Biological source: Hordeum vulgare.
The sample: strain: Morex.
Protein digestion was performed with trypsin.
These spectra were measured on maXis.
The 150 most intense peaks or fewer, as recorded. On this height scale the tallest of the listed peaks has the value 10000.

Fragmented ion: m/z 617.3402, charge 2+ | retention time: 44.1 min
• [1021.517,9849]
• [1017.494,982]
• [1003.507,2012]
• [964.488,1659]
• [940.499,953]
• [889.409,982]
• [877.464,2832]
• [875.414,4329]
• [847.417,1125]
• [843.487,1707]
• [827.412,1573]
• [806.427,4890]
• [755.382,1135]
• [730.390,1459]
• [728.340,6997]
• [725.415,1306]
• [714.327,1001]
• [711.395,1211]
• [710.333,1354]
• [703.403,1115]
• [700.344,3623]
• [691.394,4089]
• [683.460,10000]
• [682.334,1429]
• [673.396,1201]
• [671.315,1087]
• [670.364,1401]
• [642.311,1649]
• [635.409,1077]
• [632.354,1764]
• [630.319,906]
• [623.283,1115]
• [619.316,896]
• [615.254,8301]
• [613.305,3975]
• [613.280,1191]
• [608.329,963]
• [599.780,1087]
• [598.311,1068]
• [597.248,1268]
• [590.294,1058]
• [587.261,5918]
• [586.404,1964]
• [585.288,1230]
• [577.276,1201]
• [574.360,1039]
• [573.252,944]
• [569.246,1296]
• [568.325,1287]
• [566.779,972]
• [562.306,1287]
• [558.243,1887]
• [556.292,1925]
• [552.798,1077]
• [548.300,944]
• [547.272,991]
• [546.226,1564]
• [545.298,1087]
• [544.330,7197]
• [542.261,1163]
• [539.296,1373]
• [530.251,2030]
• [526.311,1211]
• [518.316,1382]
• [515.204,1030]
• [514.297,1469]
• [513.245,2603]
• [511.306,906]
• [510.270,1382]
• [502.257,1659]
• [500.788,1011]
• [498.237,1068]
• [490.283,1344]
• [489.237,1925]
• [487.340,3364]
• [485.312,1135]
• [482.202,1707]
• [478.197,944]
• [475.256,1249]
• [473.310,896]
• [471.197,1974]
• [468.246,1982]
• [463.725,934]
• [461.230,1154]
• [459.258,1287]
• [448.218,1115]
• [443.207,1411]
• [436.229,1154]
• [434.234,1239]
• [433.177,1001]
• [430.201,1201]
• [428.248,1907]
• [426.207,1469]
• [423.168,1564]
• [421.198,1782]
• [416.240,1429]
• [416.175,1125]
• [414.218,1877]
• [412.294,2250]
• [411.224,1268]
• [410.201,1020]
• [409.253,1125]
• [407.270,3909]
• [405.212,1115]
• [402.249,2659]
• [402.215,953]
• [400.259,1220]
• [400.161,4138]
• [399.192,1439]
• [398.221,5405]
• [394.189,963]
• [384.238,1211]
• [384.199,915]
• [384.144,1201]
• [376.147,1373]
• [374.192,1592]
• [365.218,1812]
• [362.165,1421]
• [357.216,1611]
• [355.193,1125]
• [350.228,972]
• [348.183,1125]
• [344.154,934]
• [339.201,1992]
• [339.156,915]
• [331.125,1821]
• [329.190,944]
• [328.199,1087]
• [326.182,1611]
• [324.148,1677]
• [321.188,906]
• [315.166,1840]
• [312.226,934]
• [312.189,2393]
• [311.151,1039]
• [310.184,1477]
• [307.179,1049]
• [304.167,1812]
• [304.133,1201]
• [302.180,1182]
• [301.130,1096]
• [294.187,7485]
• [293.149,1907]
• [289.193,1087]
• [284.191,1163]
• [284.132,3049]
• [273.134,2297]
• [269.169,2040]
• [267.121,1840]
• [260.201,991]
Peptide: LVGSADFHLFK
Probability correct: 99%
Formula: C59H88N14O15; Calculated monoisotopic mass: 1232.6554 Da; Precursor mass error: +8.5 ppm; Explained intensity: 25%; Cleavages seen: 8 of 10; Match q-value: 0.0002; Source protein: eIF-(iso)4F 25 kDa subunit (LOC123430567, F2D7Z6); Protein positions: 85-95; Organism: Hordeum vulgare; Stretches of unproven order: L1-V2, F10-K11
Peak annotations: 294.19 = y2+, 407.27 = y3+, 544.33 = y4+, 691.39 = y5+, 806.43 = y6+, 877.46 = y7+, 964.49 = y8+, 1021.52 = y9+, 357.22 = b4+, 428.25 = b5+, 827.41 = b8+, 940.50 = b9+, 1003.51 = y9-H2O+, 502.26 = y9-H2O++, 339.20 = b4-H2O+, 405.21 = b8-H2O++, 400.26 = a5+, 608.33 = precursor-H2O++, 315.17 = VGSA internal, 331.13 = GSAD internal, 398.22 = FHL internal, 400.16 = DFH internal